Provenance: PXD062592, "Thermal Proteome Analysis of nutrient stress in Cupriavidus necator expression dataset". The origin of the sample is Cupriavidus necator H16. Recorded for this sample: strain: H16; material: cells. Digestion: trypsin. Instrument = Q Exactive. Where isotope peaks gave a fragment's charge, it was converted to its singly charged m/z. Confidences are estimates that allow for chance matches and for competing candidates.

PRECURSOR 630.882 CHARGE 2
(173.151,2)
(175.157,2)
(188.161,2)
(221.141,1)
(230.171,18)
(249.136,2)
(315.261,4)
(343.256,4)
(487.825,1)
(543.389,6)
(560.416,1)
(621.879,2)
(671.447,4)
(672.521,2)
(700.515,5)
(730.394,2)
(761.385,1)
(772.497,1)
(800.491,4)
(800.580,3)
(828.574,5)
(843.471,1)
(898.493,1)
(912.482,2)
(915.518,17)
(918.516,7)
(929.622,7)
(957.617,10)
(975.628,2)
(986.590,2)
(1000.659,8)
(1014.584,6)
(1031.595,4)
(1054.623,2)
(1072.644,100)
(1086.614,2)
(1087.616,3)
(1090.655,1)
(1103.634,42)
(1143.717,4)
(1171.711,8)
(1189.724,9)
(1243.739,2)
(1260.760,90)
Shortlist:
* [TMT6plex]-LK[TMT6plex]QEDVA | 98%
Bond coverage: 6 of 6 | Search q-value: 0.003 | Protein: Helix-turn-helix XRE-family like protein (H16_B1672, Q0K0L7) | Taxon: Cupriavidus necator
Assignments: b5 1072.644, p 1260.760, cleaved tag 230.171, b4 957.617, b6 1171.711, y6 918.516, a4 929.622, b2 700.515, b3 828.574, b1 343.256, a6 1143.717, a1 315.261, a3 800.580, int(K[TMT6plex]QED) 730.394, a2 672.521, p-H2O(2+) 621.879